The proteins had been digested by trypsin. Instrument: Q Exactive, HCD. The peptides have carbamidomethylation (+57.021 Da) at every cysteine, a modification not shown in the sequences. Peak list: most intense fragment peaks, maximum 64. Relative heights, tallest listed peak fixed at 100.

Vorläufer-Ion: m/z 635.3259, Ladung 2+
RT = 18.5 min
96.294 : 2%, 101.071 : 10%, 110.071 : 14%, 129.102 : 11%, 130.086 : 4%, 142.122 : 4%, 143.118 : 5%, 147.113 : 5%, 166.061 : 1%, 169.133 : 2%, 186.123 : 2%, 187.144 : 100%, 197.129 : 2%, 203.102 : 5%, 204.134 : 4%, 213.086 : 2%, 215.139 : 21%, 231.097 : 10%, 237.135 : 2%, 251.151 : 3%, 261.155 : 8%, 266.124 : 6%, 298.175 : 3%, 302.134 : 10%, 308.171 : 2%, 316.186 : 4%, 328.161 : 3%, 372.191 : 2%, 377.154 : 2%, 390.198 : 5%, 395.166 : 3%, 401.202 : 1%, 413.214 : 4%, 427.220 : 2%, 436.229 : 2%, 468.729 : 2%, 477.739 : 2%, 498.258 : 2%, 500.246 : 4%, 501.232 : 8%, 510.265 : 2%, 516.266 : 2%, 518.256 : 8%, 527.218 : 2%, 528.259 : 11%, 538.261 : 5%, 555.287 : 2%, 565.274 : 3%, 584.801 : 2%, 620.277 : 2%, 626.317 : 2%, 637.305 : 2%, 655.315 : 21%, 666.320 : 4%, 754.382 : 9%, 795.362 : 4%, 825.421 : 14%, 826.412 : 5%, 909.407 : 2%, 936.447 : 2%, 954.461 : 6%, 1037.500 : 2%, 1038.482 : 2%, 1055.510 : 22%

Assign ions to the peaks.
147.113 y1 | 204.134 y2 | 261.155 y3 | 390.198 y4 | 518.256 y5 | 655.315 y6 | 328.161 y6^2 | 754.382 y7 | 825.421 y8 | 413.214 y8^2 | 954.461 y9 | 477.739 y9^2 | 1055.510 y10 | 528.259 y10^2 | 584.801 y11^2 | 215.139 b2 | 316.186 b3 | 516.266 b5 | 129.102 y1-H2O | 130.086 y1-NH3 | 186.123 y2-H2O | 372.191 y4-H2O | 500.246 y5-H2O | 501.232 y5-NH3 | 637.305 y6-H2O | 936.447 y9-H2O | 468.729 y9-H2O^2 | 1037.500 y10-H2O | 1038.482 y10-NH3 | 197.129 b2-H2O | 298.175 b3-H2O | 427.220 b4-H2O | 498.258 b5-H2O | 187.144 a2 | 626.317 precursor-H2O^2 | 203.102 internal TE-CO | 213.086 internal TE-H2O | 231.097 internal TE | 237.135 internal VH | 266.124 internal HQ | 302.134 internal TEA | 308.171 internal AVH | 377.154 internal HQE-H2O | 395.166 internal HQE | 401.202 internal TEAV | 436.229 internal AVHQ | 101.071 immonium Q | 110.071 immonium H

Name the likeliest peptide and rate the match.
TITEAVHQEGGK
Confidence: 0.99

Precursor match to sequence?
Theoretical m/z = 635.3253, thus error = +0.9 ppm.

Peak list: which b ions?
b2, b3 and b5.

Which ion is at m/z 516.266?
m/z 516.266 is assigned as b5, that is, the first 5 residues (TITEA), charge 1+.

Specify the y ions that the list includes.
y1, y2, y3, y4, y5, y6, y7, y8, y9, y10 and y11.